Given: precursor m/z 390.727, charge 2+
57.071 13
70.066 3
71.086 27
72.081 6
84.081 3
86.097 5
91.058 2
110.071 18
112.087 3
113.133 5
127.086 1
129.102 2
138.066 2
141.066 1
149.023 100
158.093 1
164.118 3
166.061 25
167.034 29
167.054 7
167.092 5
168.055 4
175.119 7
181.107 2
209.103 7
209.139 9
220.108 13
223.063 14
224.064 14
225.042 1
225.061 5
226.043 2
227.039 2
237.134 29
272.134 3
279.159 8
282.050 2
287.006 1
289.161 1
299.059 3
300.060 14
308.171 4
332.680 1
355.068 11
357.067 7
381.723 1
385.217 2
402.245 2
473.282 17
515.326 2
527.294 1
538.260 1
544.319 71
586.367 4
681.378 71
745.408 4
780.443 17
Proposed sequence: VHAALNR (very strong, 99%)
Modified residues: none
Matched intensity: 45%
Bond coverage: 6 of 6
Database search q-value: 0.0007
Order not shown by the fragments: none
Identified fragments:
mz,ion
175.119,y1 +R
289.161,y2 +N
402.245,y3 +L
473.282,y4 +A
544.319,y5 +A
681.378,y6 +H
237.134,b2 +VH
308.171,b3 +A
158.093,y1-17
272.134,y2-17
385.217,y3-17
527.294,y5-17
332.680,y6-17^2+
209.139,a2
381.723,prec-18^2+
780.443,prec
181.107,internal-HA-28
209.103,internal-HA
72.081,immonium V
86.097,immonium L/I
110.071,immonium H
112.087,immonium R-17

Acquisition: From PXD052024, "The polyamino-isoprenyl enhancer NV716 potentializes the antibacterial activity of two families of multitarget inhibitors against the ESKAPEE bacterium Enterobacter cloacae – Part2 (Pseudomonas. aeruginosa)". The origin of the sample is Pseudomonas aeruginosa BWHPSA046. Digestion: trypsin. Acquired on Q Exactive Plus. These are deconvoluted peaks, so an ion of higher charge, the precursor included, can appear at its 1+ m/z.